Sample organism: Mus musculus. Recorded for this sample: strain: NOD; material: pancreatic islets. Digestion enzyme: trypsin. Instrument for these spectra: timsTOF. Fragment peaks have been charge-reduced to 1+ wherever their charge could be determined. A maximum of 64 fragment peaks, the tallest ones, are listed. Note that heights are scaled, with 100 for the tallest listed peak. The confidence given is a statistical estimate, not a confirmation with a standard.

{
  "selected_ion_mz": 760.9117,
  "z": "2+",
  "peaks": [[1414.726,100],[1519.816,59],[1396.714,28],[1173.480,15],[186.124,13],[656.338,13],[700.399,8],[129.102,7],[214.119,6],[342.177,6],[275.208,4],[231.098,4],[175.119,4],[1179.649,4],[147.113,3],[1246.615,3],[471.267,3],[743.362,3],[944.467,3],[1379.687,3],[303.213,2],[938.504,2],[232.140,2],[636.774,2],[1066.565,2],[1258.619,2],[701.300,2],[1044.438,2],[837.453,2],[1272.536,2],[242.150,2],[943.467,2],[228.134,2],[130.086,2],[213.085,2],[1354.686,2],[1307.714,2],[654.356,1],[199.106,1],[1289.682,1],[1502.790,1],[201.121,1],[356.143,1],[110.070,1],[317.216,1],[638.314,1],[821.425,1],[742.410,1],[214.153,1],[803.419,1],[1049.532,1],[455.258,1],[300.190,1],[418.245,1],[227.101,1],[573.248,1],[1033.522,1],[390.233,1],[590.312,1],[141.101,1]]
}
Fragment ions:
mz,ion
110.070,H immonium
129.102,y1-H2O
130.086,y1-NH3
147.113,y1
186.124,a2
214.119,b2
275.208,y2
342.177,b3
390.233,y3
455.258,b4
654.356,y11²⁺
700.399,y6
803.419,b7-H2O
821.425,b7
837.453,y7
938.504,y8
1049.532,y9-NH3
1066.565,y9
1179.649,y10
1246.615,b11
1307.714,y11
Ranking: {"[Carbamidomethyl]-GVQLQTHPNVDKK": "65%"}
Neutral mass: 1519.809 Da